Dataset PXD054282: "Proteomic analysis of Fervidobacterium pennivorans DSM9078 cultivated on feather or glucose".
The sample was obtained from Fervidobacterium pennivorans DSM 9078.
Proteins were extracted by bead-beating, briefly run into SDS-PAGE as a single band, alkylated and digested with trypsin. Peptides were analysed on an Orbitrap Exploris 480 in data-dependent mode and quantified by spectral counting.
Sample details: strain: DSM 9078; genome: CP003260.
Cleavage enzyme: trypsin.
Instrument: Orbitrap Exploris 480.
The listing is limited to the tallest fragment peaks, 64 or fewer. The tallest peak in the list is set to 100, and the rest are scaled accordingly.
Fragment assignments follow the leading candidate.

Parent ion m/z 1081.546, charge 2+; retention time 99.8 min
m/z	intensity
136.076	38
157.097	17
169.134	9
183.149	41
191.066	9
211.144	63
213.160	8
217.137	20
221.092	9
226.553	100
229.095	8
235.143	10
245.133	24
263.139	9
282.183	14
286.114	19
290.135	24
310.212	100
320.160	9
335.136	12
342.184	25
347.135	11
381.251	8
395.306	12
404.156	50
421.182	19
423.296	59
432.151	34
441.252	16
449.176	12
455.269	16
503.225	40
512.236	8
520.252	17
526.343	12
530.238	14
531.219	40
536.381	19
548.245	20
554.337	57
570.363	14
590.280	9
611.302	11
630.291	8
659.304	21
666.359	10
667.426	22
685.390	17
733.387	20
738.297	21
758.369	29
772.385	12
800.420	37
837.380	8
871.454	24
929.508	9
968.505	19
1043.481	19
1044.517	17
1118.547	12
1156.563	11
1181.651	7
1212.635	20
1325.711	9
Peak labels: 191.07 y2 +GD, 290.14 y3 +V, 738.30 y8, 837.38 y9 +V, 1118.55 y12 +PAI, 245.13 b2 +IM, 342.18 b3 +P, 455.27 b4 +I, 554.34 b5 +V, 667.43 b6 +I, 929.51 b8 +FD, 1212.64 b11 +DPA, 1325.71 b12 +I, 217.14 a2, 526.34 a5, 229.10 int. GGN, 282.18 int. PAI, 286.11 int. GGNG, 310.21 int. PIV, 320.16 int. GYV, 335.14 int. NGY, 381.25 int. PAIV, 423.30 int. PIVI, 441.25 int. MPIV, 570.36 int. PIVIF, 685.39 int. PIVIFD, 136.08 immonium Y
Candidate: IMPIVIFDDPAIVGGNGYVGD 0.50; else IMPIVIFDDPALVGGNGYVGD 0.50
Mass alone cannot separate the I and L versions.